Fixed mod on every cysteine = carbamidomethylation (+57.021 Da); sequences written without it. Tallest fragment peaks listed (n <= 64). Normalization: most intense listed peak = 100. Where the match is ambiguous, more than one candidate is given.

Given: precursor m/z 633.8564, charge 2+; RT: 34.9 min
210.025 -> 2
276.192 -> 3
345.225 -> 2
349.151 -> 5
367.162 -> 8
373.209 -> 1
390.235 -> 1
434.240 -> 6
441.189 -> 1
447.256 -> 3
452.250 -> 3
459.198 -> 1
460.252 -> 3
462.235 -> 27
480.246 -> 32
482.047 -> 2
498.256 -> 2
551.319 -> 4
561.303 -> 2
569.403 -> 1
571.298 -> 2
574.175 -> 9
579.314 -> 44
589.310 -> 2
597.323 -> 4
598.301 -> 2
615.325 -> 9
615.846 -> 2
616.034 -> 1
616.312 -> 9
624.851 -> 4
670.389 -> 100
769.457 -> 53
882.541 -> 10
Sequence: EPGTIVPLN[Deamidated]GLR
Confidence: 90%
Modifications: deamidation on N9
Elemental formula: C56H95N15O18
Error: +0.2 ppm
Matched intensity: 73%
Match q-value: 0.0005
Source protein: Aconitate hydratase A (acnA, P63433)
Location: 661-672
Measured neutral mass: 1265.698 Da
Marked peaks: 345.225 -> y(3) | 367.162 -> b(4)-18 | 460.252 -> y(4) | 480.246 -> b(5)-18 | 498.256 -> b(5) | 579.314 -> b(6)-18 | 597.323 -> b(6) | 624.851 -> prec-18^2 | 670.389 -> y(6) | 769.457 -> y(7) | 882.541 -> y(8)

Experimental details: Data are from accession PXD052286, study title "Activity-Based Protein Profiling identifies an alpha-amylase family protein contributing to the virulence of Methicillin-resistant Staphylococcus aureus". The sample originates from Staphylococcus aureus. Sample details: strain: USA300 JE2; material: cells; medium: tryptic soy agar with 100 mM MgCl2; time: 24 h growth; extract: streptavidin enrichment of probe-labelled proteins. The digestion used trypsin. Instrument = LTQ Orbitrap; fragmentation = CID.